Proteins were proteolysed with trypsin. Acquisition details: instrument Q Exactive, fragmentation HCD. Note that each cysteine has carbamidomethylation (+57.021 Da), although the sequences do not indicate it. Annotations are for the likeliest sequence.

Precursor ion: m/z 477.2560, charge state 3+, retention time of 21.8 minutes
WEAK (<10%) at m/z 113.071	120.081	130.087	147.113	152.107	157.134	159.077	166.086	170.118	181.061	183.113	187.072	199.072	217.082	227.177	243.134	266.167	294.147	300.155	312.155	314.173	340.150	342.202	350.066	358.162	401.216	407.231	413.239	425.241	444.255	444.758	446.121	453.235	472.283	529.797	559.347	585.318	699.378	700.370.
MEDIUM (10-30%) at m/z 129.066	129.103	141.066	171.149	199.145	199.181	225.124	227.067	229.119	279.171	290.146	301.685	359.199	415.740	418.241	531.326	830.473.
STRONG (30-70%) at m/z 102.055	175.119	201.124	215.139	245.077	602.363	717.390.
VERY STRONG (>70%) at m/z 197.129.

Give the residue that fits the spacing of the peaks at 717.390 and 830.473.
Gap: 113.083 | Match: leucine or isoleucine (L/I) | Residue mass: 113.084

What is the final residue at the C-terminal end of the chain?
Arginine [R].

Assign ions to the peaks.
175.119 y1, 290.146 y2, 418.241 y3, 531.326 y4, 266.167 y4^2, 602.363 y5, 301.685 y5^2, 717.390 y6, 359.199 y6^2, 830.473 y7, 415.740 y7^2, 472.283 y8^2, 529.797 y9^2, 243.134 b2, 401.216 y3-NH3, 699.378 y6-H2O, 700.370 y6-NH3, 407.231 y7-NH3^2, 585.318 y10-H2O^2, 225.124 b2-H2O, 102.055 a1, 215.139 a2, 159.077 int DA-CO, 187.072 int DA, 199.181 int LL-CO, 201.124 int DL-CO, 217.082 int ED-CO, 227.067 int ED-H2O, 227.177 int LL, 229.119 int DL, 245.077 int ED, 300.155 int LDA, 340.150 int LED-H2O, 342.202 int DLL, 358.162 int LED, 413.239 int LLDA

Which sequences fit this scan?
ELEDLLDALKDR
How sure: 0.99
Lower-ranked matches: -

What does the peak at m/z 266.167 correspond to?
The ion observed at m/z 266.167 is y4^2. It represents the last 4 residues (LKDR), charge 2+.

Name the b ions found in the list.
b2.

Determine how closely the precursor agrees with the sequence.
m/z (calc) = 477.2560; error = +0.1 ppm.